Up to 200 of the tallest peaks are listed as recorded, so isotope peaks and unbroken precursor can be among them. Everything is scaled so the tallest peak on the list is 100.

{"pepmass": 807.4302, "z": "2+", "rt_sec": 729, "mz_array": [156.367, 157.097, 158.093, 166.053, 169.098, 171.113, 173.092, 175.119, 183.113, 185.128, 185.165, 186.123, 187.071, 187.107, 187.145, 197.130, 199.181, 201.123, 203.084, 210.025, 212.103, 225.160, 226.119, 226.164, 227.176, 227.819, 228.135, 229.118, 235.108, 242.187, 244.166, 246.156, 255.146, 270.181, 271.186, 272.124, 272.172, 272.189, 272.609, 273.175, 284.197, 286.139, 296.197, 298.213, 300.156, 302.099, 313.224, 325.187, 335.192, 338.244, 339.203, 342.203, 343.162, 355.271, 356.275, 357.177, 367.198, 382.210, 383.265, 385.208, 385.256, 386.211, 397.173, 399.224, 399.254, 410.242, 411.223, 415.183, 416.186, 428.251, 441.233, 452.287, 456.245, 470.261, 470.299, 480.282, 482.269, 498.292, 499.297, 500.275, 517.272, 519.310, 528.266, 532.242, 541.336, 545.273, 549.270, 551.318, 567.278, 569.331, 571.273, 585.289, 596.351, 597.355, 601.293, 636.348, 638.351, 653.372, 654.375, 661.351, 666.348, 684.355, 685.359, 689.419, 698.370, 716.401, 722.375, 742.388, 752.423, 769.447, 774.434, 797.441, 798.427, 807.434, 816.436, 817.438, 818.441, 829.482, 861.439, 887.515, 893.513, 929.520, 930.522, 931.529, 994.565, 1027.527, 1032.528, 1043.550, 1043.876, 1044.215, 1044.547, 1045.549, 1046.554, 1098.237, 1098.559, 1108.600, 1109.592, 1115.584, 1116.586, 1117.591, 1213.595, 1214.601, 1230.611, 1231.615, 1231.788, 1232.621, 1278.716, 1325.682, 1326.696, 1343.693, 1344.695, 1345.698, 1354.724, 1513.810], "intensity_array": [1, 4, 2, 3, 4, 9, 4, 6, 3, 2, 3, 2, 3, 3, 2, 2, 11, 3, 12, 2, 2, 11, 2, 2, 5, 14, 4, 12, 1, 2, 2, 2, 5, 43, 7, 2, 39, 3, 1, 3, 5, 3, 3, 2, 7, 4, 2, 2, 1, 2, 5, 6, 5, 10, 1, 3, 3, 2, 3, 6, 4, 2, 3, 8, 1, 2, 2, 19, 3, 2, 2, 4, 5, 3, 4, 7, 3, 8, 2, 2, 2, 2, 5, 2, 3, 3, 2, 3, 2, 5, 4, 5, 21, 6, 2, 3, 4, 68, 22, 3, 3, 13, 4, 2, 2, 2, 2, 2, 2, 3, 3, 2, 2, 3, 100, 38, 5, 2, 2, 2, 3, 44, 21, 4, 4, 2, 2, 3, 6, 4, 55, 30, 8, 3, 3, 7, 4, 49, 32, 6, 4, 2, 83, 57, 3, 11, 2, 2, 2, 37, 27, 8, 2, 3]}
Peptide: TAYGINTGFGLLASTK, very likely, 90%
Mods: none | Formula: C73H116N18O23 | Theoretical neutral mass: 1612.8461 Da | Explained intensity: 3% | Bonds covered: 8 of 15 | Residues whose order the peaks leave open: T1-A2, G4-I5, G8-F9, G10-L11, L12-A13, S14-K16
Fragment ions: 173.092 = b2+ | 335.192 = y3+ | 410.242 = y8-NH3++ | 519.310 = y5+ | 689.419 = y7+ | 798.427 = prec-H2O++ | 807.434 = prec++ | 893.513 = y9+ | 994.565 = y10+ | 1108.600 = y11+ | 1278.716 = y13+

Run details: The proteins were cleaved with trypsin. The instrument in this experiment was Orbitrap Exploris 240.